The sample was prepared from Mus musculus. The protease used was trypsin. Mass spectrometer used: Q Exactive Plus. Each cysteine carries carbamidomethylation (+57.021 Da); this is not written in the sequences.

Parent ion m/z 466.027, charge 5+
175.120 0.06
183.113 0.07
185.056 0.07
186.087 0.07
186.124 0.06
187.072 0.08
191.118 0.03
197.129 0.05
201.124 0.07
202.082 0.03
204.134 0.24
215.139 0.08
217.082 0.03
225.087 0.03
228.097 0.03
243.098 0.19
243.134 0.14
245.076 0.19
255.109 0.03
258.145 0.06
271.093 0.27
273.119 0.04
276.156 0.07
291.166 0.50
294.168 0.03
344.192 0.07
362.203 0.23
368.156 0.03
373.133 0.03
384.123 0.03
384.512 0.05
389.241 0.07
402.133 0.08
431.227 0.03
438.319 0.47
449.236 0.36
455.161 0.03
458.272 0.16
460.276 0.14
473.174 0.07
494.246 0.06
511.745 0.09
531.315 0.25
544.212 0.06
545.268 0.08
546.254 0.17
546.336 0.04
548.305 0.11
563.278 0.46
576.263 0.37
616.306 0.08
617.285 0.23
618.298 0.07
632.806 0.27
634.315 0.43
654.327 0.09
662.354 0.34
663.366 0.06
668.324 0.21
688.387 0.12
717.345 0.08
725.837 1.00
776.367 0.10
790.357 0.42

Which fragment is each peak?
mz,ion
186.09,internal-AN
186.12,y2-18
187.07,internal-AD
202.08,internal-NS
204.13,y2
215.14,internal-EL-28
217.08,internal-DE-28
243.13,internal-EL
245.08,internal-DE
255.11,internal-ANS-18
273.12,internal-ANS
276.16,b2-18
291.17,y3
294.17,b2
344.19,y4-18
362.20,y4
384.51,b9^3
431.23,y5-18
449.24,y5
494.25,b4
511.75,b8^2
545.27,y6-18
546.25,y6-17
563.28,y6
576.26,b9^2
616.31,y7-18
617.29,y7-17
632.81,b10^2
634.32,y7
668.32,b11^2
725.84,b12^2
790.36,b13^2

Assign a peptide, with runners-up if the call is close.
RHAEQERDELADEIANSASGK
Match probability: 99%

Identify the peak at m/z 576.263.
The ion at m/z 576.263 is b9^2, corresponding to the first 9 residues (RHAEQERDE), charge 2+.